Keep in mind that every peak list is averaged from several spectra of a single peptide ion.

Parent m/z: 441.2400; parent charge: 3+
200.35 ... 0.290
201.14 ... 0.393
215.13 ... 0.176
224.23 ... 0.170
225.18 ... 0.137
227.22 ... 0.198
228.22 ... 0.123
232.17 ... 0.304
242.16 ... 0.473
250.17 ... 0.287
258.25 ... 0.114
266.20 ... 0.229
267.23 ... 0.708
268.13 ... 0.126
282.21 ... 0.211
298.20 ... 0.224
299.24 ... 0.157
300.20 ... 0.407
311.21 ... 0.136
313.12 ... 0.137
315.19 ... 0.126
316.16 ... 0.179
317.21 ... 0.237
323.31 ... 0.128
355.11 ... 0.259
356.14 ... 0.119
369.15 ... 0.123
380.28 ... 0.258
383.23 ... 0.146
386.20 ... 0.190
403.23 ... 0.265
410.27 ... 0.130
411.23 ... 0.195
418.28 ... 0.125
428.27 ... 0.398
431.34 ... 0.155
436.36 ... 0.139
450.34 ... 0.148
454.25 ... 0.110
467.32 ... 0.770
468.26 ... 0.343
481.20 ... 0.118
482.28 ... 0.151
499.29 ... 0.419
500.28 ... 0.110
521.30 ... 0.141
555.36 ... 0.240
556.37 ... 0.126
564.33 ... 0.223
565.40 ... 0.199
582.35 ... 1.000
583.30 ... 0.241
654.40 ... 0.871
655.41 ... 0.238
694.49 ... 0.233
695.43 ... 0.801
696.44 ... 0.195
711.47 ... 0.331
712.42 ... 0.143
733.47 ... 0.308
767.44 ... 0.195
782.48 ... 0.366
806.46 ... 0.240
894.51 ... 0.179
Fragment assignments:
m/z 282.21: b3-18
m/z 300.20: b3
m/z 380.28: y3
m/z 410.27: b4-18
m/z 411.23: b4-17
m/z 428.27: b4 or b8(2+)
m/z 450.34: y4-17
m/z 467.32: y4
m/z 482.28: b5-17
m/z 499.29: b5
m/z 500.28: b5 isotope
m/z 564.33: y5-18
m/z 582.35: y5
m/z 583.30: y5 isotope
m/z 695.43: y6
m/z 696.44: y6 isotope
m/z 894.51: y8
Candidates:
1. ADLQAQLDSL(+6)NK, almost certain, 99%
Chemical formula: C49[13C]6H94N16O21; Theoretical neutral mass: 1320.6981 Da; Source protein: Mechanosensitive channel MscK (mscK, P77338); Species: Escherichia coli

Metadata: The sample is from Escherichia coli. The peptide ions were fragmented by HCD. Expect fragment mass errors of up to 0.5 m/z.